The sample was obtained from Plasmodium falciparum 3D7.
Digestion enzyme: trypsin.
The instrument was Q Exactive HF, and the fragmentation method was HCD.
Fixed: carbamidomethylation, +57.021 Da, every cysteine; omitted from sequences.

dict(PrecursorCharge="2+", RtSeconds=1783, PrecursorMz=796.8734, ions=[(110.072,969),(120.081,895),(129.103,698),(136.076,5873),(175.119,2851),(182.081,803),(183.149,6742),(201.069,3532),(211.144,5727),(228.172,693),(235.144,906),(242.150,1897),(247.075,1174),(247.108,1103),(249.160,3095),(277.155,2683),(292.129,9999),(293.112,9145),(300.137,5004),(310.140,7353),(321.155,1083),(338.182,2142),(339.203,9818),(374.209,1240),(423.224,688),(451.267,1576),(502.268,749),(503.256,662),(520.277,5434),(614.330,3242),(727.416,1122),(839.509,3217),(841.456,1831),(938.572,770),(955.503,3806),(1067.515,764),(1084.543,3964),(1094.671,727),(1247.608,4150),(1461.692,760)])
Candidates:
- MS(+27.99)VYENNIYIYR (50%)
- (+27.99)-MSVYENNIYIYR (35%)
- anything else (15%)
The site of the modification is ambiguous.
Taxon: Plasmodium falciparum
Assigned peaks for the first candidate: immonium Y at 136.076, y(1) at 175.119, b(2) at 247.075, y(2)-NH3 at 321.155, y(2) at 338.182, y(3) at 451.267, y(4) at 614.330, y(5) at 727.416, y(6) at 841.456, y(7) at 955.503, y(8)-NH3 at 1067.515, y(8) at 1084.543, y(9) at 1247.608, y(11) at 1461.692